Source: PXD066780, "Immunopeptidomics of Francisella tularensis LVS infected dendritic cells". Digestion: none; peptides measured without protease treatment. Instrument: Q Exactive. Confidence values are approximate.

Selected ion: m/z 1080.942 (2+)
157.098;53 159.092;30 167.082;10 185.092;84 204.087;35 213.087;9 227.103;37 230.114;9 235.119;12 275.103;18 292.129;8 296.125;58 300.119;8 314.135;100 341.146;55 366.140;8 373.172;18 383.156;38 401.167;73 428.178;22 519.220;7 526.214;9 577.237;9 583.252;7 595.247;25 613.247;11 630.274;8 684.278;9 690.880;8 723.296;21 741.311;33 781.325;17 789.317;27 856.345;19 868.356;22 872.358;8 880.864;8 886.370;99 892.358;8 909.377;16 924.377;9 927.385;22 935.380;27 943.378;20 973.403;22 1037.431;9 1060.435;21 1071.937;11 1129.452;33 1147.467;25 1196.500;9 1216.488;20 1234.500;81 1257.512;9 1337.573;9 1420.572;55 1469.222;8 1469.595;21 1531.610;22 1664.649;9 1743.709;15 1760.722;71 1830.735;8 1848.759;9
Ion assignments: 157.098 a2, 159.092 immonium W, 167.082 b2-H2O, 185.092 b2, 213.087 internal PD, 227.103 internal PE, 235.119 internal PH, 292.129 y2, 296.125 b3-H2O, 300.119 internal SPD, 314.135 b3, 341.146 internal PDQ, 373.172 a4, 383.156 b4-H2O, 401.167 b4, 428.178 internal SPDQ, 526.214 internal PESPD, 595.247 internal PHSASD, 613.247 b6, 723.296 b7-H2O, 741.311 b7, 789.317 y7, 868.356 y8-H2O, 880.864 y16²⁺, 886.370 y8, 909.377 b8-H2O, 924.377 y17²⁺, 927.385 b8, 935.380 b18²⁺, 973.403 y9, 1037.431 y19²⁺, 1060.435 y10, 1071.937 p-H2O²⁺, 1129.452 y11-H2O, 1147.467 y11, 1216.488 y12-H2O, 1234.500 y12, 1257.512 b12-H2O, 1420.572 y13, 1531.610 y14-NH3, 1760.722 y16, 1830.735 y17-NH3
Likeliest peptide: SPESPDQWSSSSPHSASDWS
Reliability: 99%
Explained intensity: 83%; Bond coverage: 13 of 19; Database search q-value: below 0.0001; Organism: Mus musculus; Observed mass: 2159.869 Da; Residues whose order the peaks leave open: P5-D6, H14-D18, W19-S20